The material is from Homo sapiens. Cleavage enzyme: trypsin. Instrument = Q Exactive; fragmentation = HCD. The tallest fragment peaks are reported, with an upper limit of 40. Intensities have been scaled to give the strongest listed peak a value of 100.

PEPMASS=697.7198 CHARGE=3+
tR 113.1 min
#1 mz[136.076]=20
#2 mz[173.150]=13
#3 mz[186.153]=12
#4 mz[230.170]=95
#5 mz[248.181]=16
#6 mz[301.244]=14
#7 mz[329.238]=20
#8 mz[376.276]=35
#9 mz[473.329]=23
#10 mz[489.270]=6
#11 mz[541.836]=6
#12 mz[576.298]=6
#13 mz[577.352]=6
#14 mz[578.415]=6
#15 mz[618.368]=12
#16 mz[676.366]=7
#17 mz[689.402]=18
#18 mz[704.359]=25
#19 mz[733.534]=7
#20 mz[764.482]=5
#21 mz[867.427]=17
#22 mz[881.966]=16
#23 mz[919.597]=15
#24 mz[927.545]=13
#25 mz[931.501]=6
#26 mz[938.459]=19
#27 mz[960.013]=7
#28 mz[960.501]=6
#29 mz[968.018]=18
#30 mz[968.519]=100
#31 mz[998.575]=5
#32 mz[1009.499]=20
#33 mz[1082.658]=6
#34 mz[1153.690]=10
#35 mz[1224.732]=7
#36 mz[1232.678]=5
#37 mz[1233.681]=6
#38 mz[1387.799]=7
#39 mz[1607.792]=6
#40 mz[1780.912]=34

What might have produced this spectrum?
{"[TMT6plex]-VC[Carbamidomethyl]SQYAAYGEK[TMT6plex]K[TMT6plex]": 0.99}

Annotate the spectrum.
136.076 immonium Y | 230.170 intact tag | 301.244 a1 | 329.238 b1 | 376.276 y1 | 489.270 b2 | 541.836 y5++ | 576.298 b3 | 577.352 y6++ | 676.366 a4 | 704.359 b4 | 733.534 y2 | 867.427 b5 | 881.966 y11++ | 919.597 y4 | 938.459 b6 | 1009.499 b7 | 1082.658 y5 | 1153.690 y6 | 1224.732 y7 | 1387.799 y8

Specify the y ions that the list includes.
y1, y2, y4, y5, y6, y7, y8 and y11.